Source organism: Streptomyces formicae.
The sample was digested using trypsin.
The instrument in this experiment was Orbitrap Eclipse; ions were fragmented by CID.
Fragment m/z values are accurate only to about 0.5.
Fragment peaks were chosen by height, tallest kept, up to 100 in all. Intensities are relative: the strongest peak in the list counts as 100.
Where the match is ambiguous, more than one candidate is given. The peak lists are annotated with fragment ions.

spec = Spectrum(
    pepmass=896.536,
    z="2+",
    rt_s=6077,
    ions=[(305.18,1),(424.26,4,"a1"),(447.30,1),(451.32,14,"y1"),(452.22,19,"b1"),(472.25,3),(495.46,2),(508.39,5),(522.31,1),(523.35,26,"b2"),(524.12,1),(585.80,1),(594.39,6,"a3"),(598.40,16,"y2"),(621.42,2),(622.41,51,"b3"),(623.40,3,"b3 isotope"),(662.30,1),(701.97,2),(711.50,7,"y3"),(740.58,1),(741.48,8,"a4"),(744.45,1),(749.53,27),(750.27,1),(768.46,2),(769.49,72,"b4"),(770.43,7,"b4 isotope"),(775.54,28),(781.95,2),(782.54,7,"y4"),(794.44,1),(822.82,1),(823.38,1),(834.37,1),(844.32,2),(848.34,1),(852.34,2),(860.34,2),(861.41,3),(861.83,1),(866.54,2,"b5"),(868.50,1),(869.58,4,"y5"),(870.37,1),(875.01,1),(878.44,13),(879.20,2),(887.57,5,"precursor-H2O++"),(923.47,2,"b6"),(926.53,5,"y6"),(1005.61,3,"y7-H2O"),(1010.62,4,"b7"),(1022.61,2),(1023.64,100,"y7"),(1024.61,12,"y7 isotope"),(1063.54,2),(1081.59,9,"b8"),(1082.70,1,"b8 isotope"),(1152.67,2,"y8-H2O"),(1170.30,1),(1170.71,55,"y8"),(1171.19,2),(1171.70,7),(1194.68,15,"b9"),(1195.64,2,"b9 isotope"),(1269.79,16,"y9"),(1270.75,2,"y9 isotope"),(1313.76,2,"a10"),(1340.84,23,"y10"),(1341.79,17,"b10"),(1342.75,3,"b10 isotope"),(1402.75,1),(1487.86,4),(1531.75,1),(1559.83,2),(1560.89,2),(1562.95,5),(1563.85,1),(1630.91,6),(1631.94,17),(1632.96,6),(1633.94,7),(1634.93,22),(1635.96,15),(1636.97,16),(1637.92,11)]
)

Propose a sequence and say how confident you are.
1) (tmtpro)-FAVFPGSALFK(tmtpro) 99%

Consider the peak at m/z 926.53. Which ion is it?
At m/z 926.53 the ion is y6, which denotes the last 6 residues (GSALFK), charge 1+.